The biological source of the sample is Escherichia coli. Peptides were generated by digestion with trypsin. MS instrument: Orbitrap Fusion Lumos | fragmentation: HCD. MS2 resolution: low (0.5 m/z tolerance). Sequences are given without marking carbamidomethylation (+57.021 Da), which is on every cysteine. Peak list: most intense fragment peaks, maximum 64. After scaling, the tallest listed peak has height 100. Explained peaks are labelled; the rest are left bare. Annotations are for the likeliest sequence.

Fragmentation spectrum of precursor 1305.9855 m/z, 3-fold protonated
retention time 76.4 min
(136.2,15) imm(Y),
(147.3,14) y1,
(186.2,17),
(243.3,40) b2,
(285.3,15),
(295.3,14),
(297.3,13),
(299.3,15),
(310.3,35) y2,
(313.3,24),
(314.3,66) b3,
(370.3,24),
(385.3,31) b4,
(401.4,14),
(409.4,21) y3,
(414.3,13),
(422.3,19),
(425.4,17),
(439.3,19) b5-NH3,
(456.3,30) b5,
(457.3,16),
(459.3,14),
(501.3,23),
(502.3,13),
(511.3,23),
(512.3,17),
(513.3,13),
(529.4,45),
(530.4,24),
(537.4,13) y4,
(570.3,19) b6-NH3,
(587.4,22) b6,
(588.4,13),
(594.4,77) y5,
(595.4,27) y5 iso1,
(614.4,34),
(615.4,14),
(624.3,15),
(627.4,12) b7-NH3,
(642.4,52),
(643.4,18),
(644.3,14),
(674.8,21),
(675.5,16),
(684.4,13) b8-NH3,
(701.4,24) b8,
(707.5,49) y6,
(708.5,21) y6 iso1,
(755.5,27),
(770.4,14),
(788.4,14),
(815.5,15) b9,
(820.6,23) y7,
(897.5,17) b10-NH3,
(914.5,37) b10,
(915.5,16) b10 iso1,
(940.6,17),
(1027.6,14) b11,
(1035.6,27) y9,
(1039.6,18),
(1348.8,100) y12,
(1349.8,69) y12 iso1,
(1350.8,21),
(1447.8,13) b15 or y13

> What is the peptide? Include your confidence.
NQAAAMGGNVIYGISSPSQGMLSSFVPTDSQIIGQVYK
ID confidence: 0.99

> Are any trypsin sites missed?
It has none.